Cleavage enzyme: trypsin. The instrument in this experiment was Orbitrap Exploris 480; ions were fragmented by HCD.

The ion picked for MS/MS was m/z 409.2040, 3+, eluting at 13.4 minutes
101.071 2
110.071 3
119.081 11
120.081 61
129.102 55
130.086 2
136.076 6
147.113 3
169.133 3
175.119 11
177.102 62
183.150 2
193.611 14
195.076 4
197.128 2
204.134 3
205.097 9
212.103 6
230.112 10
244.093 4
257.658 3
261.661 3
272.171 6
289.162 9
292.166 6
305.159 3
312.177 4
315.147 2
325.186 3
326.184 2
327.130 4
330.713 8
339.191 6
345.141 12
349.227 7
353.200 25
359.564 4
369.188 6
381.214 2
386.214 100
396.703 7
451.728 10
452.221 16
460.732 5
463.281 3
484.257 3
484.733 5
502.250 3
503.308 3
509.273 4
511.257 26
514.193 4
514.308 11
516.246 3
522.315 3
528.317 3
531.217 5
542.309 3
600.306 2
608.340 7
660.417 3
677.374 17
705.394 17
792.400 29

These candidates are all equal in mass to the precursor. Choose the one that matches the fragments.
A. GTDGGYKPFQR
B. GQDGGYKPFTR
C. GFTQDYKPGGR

GFTQDYKPGGR, labeled C. For the b and y ions, the match counts are 1 for A, 1 for B and 13 for C.

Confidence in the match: 0.99
Interpreted peaks:
386.214: y4+
177.102: a2+
120.081: imm(F)
792.400: y7+
511.257: y9++
677.374: y6+
452.221: y8-NH3++
193.611: y4++
345.141: internal-TQD
514.308: y5+
175.119: y1+
230.112: internal-TQ
451.728: y8-H2O++
289.162: y3+
205.097: b2+
396.703: y7++
339.191: y6++
136.076: imm(Y)
212.103: internal-PGG
292.166: internal-YK
369.188: y4-NH3+
460.732: y8++
531.217: b5-H2O+
244.093: internal-QD
327.130: internal-TQD-H2O
257.658: y5++
502.250: y9-H2O++
101.071: imm(Q)
Probable second peptide in the scan: IPVQYAK (2+), giving y1+ 147.113, y3+ 381.214, y4+ 509.273, y5+ 608.340, y6+ 705.394